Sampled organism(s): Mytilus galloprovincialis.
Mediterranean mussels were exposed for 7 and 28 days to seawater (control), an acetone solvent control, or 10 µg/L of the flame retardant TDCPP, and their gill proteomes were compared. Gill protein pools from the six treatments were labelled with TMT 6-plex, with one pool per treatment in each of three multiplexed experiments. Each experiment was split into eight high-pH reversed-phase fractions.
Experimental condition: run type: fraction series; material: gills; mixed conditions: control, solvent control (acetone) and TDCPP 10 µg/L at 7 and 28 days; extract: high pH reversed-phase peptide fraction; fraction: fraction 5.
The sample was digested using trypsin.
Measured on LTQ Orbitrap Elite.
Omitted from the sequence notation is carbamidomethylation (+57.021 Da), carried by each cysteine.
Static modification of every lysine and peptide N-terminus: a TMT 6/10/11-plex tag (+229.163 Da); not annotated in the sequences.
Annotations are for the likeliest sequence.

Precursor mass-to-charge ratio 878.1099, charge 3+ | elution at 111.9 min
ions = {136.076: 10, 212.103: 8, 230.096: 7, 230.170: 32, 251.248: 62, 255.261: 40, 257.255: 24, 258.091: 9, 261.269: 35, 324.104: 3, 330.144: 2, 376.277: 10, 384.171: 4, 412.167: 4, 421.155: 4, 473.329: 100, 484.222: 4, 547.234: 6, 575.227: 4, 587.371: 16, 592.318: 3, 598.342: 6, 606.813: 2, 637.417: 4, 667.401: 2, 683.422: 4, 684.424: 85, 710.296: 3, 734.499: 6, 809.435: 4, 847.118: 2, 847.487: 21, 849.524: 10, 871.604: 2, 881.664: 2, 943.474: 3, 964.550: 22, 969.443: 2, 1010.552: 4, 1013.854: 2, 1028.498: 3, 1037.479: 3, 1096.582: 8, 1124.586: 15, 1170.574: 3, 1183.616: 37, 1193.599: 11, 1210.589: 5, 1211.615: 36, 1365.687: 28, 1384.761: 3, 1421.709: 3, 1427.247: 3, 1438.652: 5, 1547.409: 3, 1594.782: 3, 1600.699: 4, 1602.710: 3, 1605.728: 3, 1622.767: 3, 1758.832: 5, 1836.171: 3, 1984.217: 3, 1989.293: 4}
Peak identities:
  136.076 Y immonium
  212.103 int PN
  230.096 int PC-CO
  230.170 tag ion
  258.091 int PC
  324.104 int CY
  376.277 y1
  412.167 int PGPC
  421.155 int PCY
  473.329 y2
  575.227 int PGPCY
  587.371 y3
  667.401 y4-NH3
  684.424 y4
  734.499 b2
  847.487 y5
  849.524 b3
  964.550 b4
  1010.552 y6
  1096.582 a5
  1124.586 b5
  1170.574 y7
  1183.616 a6
  1193.599 b6-H2O
  1211.615 b6
  1365.687 b8
  1421.709 y10
  1594.782 a10
  1622.767 b10
Hits:
#1 FKDDCSPGPCYYPNPK (secure, 99%)
Elemental formula: C110[13C]12H181N24[15N]3O33S2; Theoretical neutral mass: 2631.3070 Da; Precursor error: +0.3 ppm; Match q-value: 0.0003; Source protein: Outer dense fiber protein 3 (MGAL_10B080979, A0A8B6DGA0); Protein positions: 55-70; Neutral mass: 2631.308 Da; Order not shown by the fragments: F1-K2, P7-G8